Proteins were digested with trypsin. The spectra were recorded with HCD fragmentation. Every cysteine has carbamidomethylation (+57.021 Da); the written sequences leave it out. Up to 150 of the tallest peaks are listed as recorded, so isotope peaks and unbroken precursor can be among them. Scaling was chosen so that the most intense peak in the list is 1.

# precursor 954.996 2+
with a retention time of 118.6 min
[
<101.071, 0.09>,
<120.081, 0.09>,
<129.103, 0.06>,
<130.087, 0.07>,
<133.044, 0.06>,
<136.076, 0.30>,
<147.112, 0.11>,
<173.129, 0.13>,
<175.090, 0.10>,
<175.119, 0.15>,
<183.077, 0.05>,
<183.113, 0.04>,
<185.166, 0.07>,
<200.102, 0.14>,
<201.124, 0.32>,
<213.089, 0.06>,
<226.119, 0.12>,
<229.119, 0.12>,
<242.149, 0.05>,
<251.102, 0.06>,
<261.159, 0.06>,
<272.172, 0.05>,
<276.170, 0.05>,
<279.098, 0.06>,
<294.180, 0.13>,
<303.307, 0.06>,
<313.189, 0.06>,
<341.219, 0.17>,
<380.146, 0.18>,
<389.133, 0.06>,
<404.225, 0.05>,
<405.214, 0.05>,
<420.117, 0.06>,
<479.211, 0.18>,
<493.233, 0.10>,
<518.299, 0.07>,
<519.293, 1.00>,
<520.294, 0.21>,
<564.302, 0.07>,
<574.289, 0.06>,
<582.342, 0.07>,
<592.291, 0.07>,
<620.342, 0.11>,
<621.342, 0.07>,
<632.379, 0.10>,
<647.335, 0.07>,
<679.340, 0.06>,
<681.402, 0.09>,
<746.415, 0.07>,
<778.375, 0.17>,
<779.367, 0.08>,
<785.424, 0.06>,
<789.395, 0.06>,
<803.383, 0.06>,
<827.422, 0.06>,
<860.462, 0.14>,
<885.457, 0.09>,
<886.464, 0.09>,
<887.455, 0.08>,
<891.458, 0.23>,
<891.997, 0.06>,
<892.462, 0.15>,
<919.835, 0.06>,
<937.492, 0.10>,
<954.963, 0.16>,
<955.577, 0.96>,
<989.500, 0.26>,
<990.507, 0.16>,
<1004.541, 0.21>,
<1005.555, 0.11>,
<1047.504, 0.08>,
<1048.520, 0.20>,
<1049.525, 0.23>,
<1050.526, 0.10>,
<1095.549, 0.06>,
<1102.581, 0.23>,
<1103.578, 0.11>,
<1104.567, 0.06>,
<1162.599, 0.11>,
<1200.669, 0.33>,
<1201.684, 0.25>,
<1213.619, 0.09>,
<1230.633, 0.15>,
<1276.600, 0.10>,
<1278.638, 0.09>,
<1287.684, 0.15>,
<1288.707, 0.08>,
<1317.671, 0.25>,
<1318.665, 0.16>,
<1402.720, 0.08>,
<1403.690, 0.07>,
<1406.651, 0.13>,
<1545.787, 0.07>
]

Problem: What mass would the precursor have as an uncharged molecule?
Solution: Mass (neutral) 1907.977 Da, computed as (m/z − 1.00728) × 2.

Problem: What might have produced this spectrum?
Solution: VTYDLSQLENNLPQFK, 0.90

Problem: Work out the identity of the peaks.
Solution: 147.112 -> y1+; 294.180 -> y2+; 519.293 -> y4+; 632.379 -> y5+; 746.415 -> y6+; 860.462 -> y7+; 989.500 -> y8+; 1102.581 -> y9+; 1230.633 -> y10+; 1317.671 -> y11+; 1545.787 -> y13+; 201.124 -> b2+; 479.211 -> b4+; 592.291 -> b5+; 679.340 -> b6+; 1049.525 -> b9+; 129.103 -> y1-H2O+; 130.087 -> y1-NH3+; 276.170 -> y2-H2O+; 404.225 -> y3-H2O+; 405.214 -> y3-NH3+; 1213.619 -> y10-NH3+; 183.113 -> b2-H2O+; 574.289 -> b5-H2O+; 173.129 -> a2+; 564.302 -> a5+; 226.119 -> PQ internal; 229.119 -> DL internal; 242.149 -> QL internal; 251.102 -> YD-CO internal; 279.098 -> YD internal; 380.146 -> TYD internal; 101.071 -> immonium Q; 120.081 -> immonium F; 136.076 -> immonium Y; 520.294 -> y4+ 13C; 990.507 -> y8+ 13C; 1050.526 -> b9+ 13C; 1103.578 -> y9+ 13C; 1318.665 -> y11+ 13C

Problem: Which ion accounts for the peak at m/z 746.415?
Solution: Ion: y6+. m/z: 746.415. Corresponds to the last 6 residues (NLPQFK), charge 1+.